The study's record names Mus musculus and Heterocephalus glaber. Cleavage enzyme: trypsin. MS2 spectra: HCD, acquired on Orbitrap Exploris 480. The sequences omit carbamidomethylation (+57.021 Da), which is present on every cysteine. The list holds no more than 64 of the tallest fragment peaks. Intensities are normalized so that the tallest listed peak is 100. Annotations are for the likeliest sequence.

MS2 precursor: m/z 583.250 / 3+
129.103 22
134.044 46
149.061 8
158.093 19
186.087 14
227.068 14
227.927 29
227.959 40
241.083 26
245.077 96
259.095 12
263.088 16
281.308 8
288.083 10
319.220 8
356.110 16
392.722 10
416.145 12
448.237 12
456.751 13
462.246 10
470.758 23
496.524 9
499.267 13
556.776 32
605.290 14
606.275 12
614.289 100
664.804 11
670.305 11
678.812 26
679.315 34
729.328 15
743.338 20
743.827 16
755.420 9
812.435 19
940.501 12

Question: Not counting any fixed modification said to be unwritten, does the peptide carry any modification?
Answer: No modifications to list.

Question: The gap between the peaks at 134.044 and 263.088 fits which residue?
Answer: The distance between the peaks is 129.044, which fits the residue mass of glutamate (E), 129.043.

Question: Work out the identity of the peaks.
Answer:
| m/z | ion |
|---|---|
| 134.04 | y_1 |
| 158.09 | a_2 |
| 186.09 | b_2 |
| 241.08 | int EE-H2O |
| 245.08 | y_2-H2O |
| 259.10 | int EE |
| 263.09 | y_2 |
| 288.08 | int GDD |
| 462.25 | b_11-NH3++ |
| 470.76 | b_11++ |
| 499.27 | b_12++ |
| 556.78 | b_13++ |
| 605.29 | b_14-H2O++ |
| 614.29 | b_14++ |
| 670.31 | b_15-NH3++ |
| 678.81 | b_15++ |
| 679.32 | b_15++ 13C |
| 743.34 | b_16++ |
| 812.44 | b_9 |
| 940.50 | b_11 |

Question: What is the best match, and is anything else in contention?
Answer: NAKKGQGGAGAGDDEEED (prob. 99%)

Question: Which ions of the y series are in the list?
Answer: y1 and y2.

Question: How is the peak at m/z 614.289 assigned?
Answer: m/z 614.289 is identified as b_14++, representing the first 14 residues (NAKKGQGGAGAGDD), charge 2+.

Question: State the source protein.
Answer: Small ribosomal subunit protein uS4 (Rps9, Q6ZWN5, Mus musculus), residues 177 to 194.

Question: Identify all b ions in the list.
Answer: b2, b9, b11, b12, b13, b14, b15 and b16.